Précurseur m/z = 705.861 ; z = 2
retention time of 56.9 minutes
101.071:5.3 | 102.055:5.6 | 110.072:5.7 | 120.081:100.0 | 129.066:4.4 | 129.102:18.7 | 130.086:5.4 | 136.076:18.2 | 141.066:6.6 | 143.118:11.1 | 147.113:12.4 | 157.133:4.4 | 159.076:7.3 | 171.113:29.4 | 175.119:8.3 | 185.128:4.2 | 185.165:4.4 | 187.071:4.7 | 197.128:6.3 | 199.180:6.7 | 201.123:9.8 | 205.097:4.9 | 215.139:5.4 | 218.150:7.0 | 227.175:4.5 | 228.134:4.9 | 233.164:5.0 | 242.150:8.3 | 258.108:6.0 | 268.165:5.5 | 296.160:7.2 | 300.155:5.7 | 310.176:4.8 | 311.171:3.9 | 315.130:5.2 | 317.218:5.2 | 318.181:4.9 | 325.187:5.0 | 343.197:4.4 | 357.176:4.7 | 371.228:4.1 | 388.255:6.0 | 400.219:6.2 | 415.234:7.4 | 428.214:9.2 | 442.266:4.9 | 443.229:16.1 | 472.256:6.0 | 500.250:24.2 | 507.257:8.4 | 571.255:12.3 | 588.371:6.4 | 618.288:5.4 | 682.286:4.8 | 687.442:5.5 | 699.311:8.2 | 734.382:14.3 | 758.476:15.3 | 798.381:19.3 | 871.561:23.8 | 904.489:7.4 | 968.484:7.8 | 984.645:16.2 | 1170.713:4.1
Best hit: (-17.03)-QALFGIVQGGM(+15.99)YK (prob. 99%)
Chemical formula: C65H99N15O18S; Explained intensity: 51%; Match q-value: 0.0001; Measured neutral mass: 1409.707 Da; Order not fixed by the main ion series: Q1-L3, G9-M11
Labelled peaks:
101.071:5.3 Q immonium | 102.055:5.6 ? | 110.072:5.7 ? | 120.081:100.0 F immonium | 129.066:4.4 ? | 129.102:18.7 y1-H2O | 130.086:5.4 y1-NH3 | 136.076:18.2 Y immonium | 141.066:6.6 ? | 143.118:11.1 ? | 147.113:12.4 y1 | 157.133:4.4 ? | 159.076:7.3 ? | 171.113:29.4 ? | 175.119:8.3 ? | 185.128:4.2 ? | 185.165:4.4 ? | 187.071:4.7 ? | 197.128:6.3 ? | 199.180:6.7 ? | 201.123:9.8 ? | 205.097:4.9 ? | 215.139:5.4 ? | 218.150:7.0 ? | 227.175:4.5 ? | 228.134:4.9 ? | 233.164:5.0 ? | 242.150:8.3 ? | 258.108:6.0 ? | 268.165:5.5 a3 | 296.160:7.2 b3 | 300.155:5.7 ? | 310.176:4.8 y2 | 311.171:3.9 ? | 315.130:5.2 ? | 317.218:5.2 ? | 318.181:4.9 LFG internal | 325.187:5.0 ? | 343.197:4.4 ? | 357.176:4.7 ? | 371.228:4.1 ? | 388.255:6.0 ? | 400.219:6.2 ? | 415.234:7.4 a4 | 428.214:9.2 ? | 442.266:4.9 ? | 443.229:16.1 b4 | 472.256:6.0 a5 | 500.250:24.2 b5 | 507.257:8.4 y5-CH4SO | 571.255:12.3 y5 | 588.371:6.4 ? | 618.288:5.4 ? | 682.286:4.8 y6-NH3 | 687.442:5.5 ? | 699.311:8.2 y6 | 734.382:14.3 y7-CH4SO | 758.476:15.3 ? | 798.381:19.3 y7 | 871.561:23.8 ? | 904.489:7.4 y9-CH4SO | 968.484:7.8 y9 | 984.645:16.2 ? | 1170.713:4.1 ?

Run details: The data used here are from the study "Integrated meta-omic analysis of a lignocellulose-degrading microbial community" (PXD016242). A cellulose-degrading, methane-producing microbial consortium (SEM1b) enriched from a biogas reactor was grown on spruce cellulose and sampled over its life cycle at eight time points in triplicate flasks. Metaproteomics, with metatranscriptomics and metabolomics, was used to estimate absolute protein and RNA levels and protein-to-RNA ratios per population over time. Sample conditions: organism: SEM1b microbial consortium (Ruminiclostridium thermocellum, Coprothermobacter proteolyticus, Methanothermobacter thermautotrophicus and others); material: cells from culture; medium: spruce cellulose medium; time: 23 h. Digestion was done with trypsin. For these measurements the instrument was Q Exactive and fragmentation was done by HCD.